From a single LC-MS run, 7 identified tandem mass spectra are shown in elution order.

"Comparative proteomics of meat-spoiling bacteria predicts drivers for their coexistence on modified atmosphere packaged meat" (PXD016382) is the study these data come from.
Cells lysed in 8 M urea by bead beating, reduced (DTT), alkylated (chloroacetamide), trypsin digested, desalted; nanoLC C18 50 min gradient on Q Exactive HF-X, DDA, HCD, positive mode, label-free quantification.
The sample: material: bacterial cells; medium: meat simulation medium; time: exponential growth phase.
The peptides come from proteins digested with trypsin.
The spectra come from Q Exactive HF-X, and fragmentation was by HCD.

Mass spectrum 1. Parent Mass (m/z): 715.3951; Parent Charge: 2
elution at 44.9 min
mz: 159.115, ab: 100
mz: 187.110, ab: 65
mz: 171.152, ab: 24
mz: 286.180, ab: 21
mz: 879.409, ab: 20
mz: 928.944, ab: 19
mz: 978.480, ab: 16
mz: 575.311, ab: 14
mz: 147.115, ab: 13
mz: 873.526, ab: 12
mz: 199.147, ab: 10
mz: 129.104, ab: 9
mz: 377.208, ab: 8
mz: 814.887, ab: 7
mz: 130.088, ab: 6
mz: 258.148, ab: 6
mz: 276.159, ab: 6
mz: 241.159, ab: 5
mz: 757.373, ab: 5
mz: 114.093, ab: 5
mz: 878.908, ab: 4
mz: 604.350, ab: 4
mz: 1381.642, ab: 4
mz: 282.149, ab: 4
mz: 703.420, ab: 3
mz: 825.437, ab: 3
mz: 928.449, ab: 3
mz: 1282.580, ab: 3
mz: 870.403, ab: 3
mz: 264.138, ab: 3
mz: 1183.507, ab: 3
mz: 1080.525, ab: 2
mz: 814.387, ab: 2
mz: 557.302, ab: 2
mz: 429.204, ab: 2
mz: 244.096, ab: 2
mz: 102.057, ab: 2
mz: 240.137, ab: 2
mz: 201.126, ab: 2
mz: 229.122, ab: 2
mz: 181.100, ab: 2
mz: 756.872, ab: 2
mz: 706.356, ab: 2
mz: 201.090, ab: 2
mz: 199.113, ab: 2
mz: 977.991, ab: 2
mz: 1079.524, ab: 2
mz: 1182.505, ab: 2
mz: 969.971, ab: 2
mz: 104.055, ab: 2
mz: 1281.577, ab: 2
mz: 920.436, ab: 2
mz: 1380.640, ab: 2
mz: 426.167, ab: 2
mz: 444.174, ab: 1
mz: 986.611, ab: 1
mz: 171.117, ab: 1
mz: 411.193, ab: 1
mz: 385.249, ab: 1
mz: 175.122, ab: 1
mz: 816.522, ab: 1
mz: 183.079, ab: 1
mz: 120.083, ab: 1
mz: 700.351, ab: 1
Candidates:
1. EAENIGLVSTIQR: 0.90
Cleavages seen: 6 of 12; Source protein: DRTGG domain-containing protein (CKN69_12340, A0A2R8A1G5); Order not fixed by the main ion series: E1-A2, E3-N4, G6-L7, S9-Q12
What each peak is: 102.057 is a1 | 175.122 is y1 | 183.079 is b2-H2O | 201.090 is b2 | 426.167 is b4-H2O | 444.174 is b4 | 604.350 is y5 | 703.420 is y6 | 873.526 is y8 | 986.611 is y9

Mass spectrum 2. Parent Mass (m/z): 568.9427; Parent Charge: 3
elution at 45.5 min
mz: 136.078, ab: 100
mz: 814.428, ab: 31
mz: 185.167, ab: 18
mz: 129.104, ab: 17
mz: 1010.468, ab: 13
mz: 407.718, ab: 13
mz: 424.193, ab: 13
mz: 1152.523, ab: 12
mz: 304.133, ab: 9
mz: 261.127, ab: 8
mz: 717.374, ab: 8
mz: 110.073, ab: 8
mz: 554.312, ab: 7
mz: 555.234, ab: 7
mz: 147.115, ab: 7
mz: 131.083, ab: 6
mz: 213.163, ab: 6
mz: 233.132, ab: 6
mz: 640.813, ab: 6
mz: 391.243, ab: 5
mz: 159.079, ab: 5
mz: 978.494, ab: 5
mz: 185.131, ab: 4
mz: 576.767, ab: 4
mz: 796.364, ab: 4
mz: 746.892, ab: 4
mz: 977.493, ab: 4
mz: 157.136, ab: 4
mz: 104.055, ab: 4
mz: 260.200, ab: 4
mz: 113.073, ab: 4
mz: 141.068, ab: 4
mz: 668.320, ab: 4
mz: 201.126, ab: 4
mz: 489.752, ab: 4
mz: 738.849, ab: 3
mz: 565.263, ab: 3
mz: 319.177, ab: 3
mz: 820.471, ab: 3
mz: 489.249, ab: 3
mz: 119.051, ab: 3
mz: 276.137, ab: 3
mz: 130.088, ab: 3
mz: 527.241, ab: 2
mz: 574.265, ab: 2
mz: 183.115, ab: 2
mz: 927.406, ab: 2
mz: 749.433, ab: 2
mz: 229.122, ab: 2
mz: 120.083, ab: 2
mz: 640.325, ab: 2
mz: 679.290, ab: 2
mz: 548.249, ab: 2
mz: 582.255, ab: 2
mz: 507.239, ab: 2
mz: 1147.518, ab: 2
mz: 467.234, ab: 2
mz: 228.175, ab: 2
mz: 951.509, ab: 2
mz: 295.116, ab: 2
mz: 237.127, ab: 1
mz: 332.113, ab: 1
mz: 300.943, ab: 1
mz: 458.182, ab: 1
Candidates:
1. LDDTIHPFMQSMNR: 0.90
Cleavages seen: 5 of 13; Order not fixed by the main ion series: D3-I5, P7-Q10, S11-R14
What each peak is: 104.055 is imm. M | 110.073 is imm. H | 120.083 is imm. F | 201.126 is a2 | 229.122 is b2 | 507.239 is y4 | 565.263 is y9-H2O 2+ | 574.265 is y9 2+ | 738.849 is y12 2+ | 796.364 is y13 2+ | 1010.468 is y8 | 1147.518 is y9

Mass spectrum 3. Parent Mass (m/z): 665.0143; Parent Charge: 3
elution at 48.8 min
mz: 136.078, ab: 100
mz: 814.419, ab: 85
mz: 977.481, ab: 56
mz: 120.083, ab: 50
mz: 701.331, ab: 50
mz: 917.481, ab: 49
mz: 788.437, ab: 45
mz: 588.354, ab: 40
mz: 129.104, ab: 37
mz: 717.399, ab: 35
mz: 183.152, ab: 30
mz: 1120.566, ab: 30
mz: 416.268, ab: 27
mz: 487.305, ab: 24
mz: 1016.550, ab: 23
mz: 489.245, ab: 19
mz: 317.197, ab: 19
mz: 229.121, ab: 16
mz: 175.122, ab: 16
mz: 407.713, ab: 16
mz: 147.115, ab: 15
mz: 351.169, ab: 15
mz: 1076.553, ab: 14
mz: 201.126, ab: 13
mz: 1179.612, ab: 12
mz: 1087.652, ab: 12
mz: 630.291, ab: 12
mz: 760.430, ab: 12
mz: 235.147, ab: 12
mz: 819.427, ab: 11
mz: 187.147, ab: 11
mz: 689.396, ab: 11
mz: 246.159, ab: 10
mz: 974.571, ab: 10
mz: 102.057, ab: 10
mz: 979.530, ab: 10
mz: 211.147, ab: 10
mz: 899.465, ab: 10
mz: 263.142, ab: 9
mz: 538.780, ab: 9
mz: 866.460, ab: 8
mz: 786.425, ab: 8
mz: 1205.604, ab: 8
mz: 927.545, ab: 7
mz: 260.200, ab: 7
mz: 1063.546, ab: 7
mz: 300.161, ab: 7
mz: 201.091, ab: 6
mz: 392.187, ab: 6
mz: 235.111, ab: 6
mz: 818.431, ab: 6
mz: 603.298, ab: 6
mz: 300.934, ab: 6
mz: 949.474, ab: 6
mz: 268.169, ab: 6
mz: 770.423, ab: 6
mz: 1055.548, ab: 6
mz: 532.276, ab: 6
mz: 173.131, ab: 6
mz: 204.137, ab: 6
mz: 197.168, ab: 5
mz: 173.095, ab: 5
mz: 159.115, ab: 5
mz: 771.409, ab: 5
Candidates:
1. REDTQALYVEAETAVAAR: 0.99
Cleavages seen: 13 of 17; Source protein: DNA-directed RNA polymerase subunit epsilon (rpoY, A0A2R8A0Y5); Order not fixed by the main ion series: R1-Q5
What each peak is: 102.057 is imm. E | 136.078 is imm. Y | 173.095 is internal TA | 175.122 is y1 | 201.091 is internal EA | 201.126 is internal VE-CO | 229.121 is internal VE | 235.147 is internal YV-CO | 246.159 is y2 | 263.142 is internal YV | 300.161 is internal VEA | 317.197 is y3 | 351.169 is b6 2+ | 392.187 is internal YVE | 407.713 is b7 2+ | 416.268 is y4 | 487.305 is y5 | 489.245 is b8 2+ | 538.780 is b9 2+ | 588.354 is y6 | 603.298 is b10 2+ | 630.291 is b5 | 701.331 is b6 | 717.399 is y7 | 770.423 is y8-H2O | 771.409 is y8-NH3 | 786.425 is a7 | 788.437 is y8 | 814.419 is b7 | 899.465 is y9-H2O | 917.481 is y9 | 977.481 is b8 | 1016.550 is y10 | 1076.553 is b9 | 1179.612 is y11 | 1205.604 is b10

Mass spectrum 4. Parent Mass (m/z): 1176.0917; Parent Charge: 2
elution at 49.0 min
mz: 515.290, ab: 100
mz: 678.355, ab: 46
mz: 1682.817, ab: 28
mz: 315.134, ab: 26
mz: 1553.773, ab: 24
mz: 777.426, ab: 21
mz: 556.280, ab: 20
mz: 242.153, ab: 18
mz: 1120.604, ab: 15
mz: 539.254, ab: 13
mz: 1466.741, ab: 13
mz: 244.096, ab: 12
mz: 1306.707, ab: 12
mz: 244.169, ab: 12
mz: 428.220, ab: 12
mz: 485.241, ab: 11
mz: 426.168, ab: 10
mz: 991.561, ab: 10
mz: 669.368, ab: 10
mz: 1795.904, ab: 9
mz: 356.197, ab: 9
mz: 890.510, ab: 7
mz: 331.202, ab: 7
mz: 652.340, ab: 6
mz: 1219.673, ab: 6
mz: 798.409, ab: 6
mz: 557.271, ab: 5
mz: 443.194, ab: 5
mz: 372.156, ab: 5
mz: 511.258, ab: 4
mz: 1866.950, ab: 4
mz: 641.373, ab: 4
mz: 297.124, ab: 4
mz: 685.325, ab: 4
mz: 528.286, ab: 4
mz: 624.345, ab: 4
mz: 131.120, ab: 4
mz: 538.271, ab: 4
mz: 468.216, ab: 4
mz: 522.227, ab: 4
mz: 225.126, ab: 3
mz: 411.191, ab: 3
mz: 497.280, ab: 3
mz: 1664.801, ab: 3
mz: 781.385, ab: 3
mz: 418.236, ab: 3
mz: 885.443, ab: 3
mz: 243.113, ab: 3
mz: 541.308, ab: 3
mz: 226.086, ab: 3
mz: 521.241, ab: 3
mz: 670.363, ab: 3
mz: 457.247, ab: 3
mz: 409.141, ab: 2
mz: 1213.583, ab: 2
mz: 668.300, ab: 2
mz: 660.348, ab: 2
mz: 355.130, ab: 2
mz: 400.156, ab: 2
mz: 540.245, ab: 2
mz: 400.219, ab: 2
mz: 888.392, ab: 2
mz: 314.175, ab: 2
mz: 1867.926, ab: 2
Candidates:
1. LQNEAIESC[+57.0215]SVETIVYPSSPK: 0.99
Cleavages seen: 18 of 20; Source protein: Multifunctional fusion protein (rph, A0A7Z8G3C2); Order not fixed by the main ion series: L1-Q2, P20-K21
What each peak is: 225.126 is b2-NH3 | 226.086 is internal NE-H2O | 242.153 is b2 | 243.113 is internal QN | 244.096 is internal NE | 244.169 is y2 | 297.124 is internal NEA-H2O | 314.175 is y3-NH3 | 315.134 is internal NEA | 331.202 is y3 | 356.197 is b3 | 372.156 is internal QNE | 418.236 is y4 | 428.220 is internal NEAI | 443.194 is internal QNEA | 457.247 is a4 | 468.216 is b4-NH3 | 485.241 is b4 | 497.280 is y5-H2O | 515.290 is y5 | 528.286 is a5 | 538.271 is b5-H2O | 539.254 is b5-NH3 | 556.280 is b5 | 641.373 is a6 | 652.340 is b6-NH3 | 660.348 is y6-H2O | 669.368 is b6 | 678.355 is y6 | 777.426 is y7 | 781.385 is b7-NH3 | 798.409 is b7 | 885.443 is b8 | 890.510 is y8 | 991.561 is y9 | 1120.604 is y10 | 1219.673 is y11 | 1306.707 is y12 | 1466.741 is y13 | 1553.773 is y14 | 1664.801 is y15-H2O | 1682.817 is y15 | 1795.904 is y16 | 1866.950 is y17

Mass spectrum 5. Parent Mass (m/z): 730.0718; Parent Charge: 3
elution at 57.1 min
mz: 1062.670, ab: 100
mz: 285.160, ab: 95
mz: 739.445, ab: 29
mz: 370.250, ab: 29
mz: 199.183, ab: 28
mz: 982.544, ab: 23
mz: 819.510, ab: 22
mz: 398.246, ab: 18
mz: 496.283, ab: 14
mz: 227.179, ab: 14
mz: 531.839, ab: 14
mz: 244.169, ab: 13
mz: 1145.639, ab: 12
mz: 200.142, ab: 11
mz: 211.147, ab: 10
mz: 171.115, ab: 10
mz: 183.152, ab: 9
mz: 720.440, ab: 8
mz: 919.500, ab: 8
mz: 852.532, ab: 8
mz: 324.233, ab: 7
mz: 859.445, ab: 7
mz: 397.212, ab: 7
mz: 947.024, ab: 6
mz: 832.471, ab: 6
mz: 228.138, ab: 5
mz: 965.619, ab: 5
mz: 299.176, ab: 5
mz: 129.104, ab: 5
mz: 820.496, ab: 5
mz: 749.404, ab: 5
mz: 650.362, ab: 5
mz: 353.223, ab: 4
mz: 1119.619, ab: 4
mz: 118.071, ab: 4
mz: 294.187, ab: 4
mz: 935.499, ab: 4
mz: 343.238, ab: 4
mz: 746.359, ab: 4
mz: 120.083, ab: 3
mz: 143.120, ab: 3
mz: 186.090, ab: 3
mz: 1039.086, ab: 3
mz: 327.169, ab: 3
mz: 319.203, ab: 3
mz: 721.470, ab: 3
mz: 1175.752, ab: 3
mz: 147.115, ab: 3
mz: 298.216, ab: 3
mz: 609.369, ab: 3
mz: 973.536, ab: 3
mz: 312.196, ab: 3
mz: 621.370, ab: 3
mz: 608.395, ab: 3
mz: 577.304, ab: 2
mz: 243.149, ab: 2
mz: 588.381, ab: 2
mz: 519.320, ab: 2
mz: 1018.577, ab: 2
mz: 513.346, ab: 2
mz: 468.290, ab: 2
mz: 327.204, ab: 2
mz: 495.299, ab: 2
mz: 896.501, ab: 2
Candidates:
1. KM[+15.9949]EGLGNIPITVGLFEQTPK: 0.90
Cleavages seen: 7 of 19; Order not fixed by the main ion series: K1-N7, P9-I10, G13-T18
What each peak is: 120.083 is imm. F | 129.104 is y1-H2O | 147.115 is y1 | 228.138 is y4-H2O 2+ | 244.169 is y2 | 327.204 is y3-H2O | 577.304 is b11-NH3 2+ | 746.359 is b7 | 859.445 is b8 | 919.500 is y8 | 1018.577 is y9 | 1119.619 is y10

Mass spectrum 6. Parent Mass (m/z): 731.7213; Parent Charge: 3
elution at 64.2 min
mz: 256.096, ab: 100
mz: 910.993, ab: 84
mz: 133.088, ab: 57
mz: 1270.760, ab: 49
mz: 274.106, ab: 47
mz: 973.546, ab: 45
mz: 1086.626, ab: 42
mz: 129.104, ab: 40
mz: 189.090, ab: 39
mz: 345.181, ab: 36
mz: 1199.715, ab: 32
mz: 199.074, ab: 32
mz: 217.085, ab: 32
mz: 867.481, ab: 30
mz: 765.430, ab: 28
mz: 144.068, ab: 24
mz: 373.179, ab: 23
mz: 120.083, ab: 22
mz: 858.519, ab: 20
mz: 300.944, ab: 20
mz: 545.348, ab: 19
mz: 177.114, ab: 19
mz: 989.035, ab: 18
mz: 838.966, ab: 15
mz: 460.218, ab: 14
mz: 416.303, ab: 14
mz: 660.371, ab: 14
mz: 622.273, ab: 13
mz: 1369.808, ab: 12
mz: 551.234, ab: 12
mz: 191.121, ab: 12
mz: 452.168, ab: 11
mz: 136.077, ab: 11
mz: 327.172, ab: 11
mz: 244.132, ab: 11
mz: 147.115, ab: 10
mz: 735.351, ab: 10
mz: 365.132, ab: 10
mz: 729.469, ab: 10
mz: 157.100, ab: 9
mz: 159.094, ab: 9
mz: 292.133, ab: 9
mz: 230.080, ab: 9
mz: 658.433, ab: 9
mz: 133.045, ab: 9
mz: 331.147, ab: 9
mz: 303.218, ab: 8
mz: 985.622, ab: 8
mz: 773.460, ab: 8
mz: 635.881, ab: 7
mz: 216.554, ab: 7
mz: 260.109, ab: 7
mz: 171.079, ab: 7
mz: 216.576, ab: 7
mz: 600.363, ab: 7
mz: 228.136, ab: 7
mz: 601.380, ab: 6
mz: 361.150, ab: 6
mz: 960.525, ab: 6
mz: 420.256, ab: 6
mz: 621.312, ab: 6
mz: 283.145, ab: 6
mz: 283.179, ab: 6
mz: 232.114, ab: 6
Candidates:
1. DTGVSGFC[+57.0215]VALLDEALELRK: 0.99
Cleavages seen: 18 of 19; Source protein: Alanine racemase (CKN69_09010, A0A7Z8CZR9); Order not fixed by the main ion series: D1-T2
What each peak is: 120.083 is imm. F | 129.104 is y1-H2O | 133.045 is imm. C(cam) | 147.115 is y1 | 157.100 is internal GV | 189.090 is a2 | 199.074 is b2-H2O | 217.085 is b2 | 232.114 is internal C[+57.0215]V-CO | 244.132 is internal GVS | 256.096 is b3-H2O | 260.109 is internal C[+57.0215]V | 274.106 is b3 | 292.133 is internal SGF | 303.218 is y2 | 331.147 is internal C[+57.0215]VA | 345.181 is a4 | 365.132 is internal GFC[+57.0215] | 373.179 is b4 | 416.303 is y3 | 452.168 is internal SGFC[+57.0215] | 545.348 is y4 | 600.363 is y10 2+ | 635.881 is y11 2+ | 658.433 is y5 | 729.469 is y6 | 765.430 is y13 2+ | 838.966 is y14 2+ | 858.519 is y7 | 867.481 is y15 2+ | 910.993 is y16 2+ | 960.525 is y17 2+ | 973.546 is y8 | 989.035 is y18 2+ | 1086.626 is y9 | 1199.715 is y10 | 1270.760 is y11 | 1369.808 is y12

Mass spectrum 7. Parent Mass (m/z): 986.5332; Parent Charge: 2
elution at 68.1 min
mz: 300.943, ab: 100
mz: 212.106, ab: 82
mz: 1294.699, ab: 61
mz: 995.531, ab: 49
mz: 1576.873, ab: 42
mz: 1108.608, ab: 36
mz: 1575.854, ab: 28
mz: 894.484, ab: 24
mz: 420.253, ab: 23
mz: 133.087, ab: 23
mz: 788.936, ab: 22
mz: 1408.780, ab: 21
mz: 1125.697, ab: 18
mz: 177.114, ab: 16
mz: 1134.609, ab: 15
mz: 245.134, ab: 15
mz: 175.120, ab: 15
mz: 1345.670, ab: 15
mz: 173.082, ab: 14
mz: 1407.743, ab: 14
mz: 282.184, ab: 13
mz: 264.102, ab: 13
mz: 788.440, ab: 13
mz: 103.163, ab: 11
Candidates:
1. ANPNPALWLTQLSDLYR: 0.90
Cleavages seen: 7 of 16; Source protein: ATP-dependent helicase/nuclease subunit A (addA, A0AAW8RAB4); Order not fixed by the main ion series: A1-N4, P5-A6, Q11-Y16
What each peak is: 175.120 is y1 | 282.184 is internal PAL | 788.440 is y13 2+ | 788.936 is y13 2+ 13C | 894.484 is y7 | 995.531 is y8 | 1108.608 is y9 | 1294.699 is y10 | 1407.743 is y11 | 1575.854 is y13